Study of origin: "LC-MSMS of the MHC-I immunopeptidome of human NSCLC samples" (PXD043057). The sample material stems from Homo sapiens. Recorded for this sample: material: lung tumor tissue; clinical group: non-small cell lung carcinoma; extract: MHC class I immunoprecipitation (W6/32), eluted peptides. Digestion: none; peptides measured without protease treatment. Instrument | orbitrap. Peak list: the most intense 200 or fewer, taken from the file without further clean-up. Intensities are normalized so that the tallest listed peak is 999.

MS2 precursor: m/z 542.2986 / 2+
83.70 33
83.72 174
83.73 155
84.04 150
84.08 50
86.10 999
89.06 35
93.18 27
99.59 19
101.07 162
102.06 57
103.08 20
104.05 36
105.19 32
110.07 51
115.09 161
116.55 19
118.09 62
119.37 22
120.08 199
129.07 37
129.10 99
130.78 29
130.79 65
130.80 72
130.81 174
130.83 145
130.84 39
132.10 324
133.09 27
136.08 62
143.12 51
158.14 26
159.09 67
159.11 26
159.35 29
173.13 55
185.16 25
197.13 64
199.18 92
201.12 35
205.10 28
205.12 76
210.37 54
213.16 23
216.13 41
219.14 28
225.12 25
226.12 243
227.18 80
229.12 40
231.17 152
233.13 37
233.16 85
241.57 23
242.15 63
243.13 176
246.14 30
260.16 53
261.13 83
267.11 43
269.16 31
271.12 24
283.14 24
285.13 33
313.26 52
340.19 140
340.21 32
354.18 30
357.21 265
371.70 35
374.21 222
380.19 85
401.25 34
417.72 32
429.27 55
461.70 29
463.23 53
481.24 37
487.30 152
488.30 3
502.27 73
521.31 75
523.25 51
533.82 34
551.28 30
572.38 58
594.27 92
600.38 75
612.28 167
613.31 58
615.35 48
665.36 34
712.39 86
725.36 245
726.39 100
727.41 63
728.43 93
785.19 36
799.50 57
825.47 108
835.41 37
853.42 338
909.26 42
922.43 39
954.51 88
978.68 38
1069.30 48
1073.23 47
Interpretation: EHLTMLQVL (firm)
Theoretical neutral mass: 1082.5794 Da; Bond coverage: 7 of 8; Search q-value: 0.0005; Protein match: C-Maf-inducing protein (CMIP, Q8IY22); Protein positions: 708-716; Species: Homo sapiens; Observed mass: 1082.583 Da; Residues the ladder does not order: E1-H2
Ion assignments:
86.10  imm(L/I)
853.42  b7
132.10  y1
725.36  b6
612.28  b5
101.07  imm(Q)
231.17  y2
84.04  imm(E-18)
594.27  b5-18
380.19  b3
102.06  a1
463.23  b4-18
110.07  imm(H)
267.11  b2
835.41  b7-18
481.24  b4
104.05  imm(M)
354.18  b6-18^2
213.16  y2-18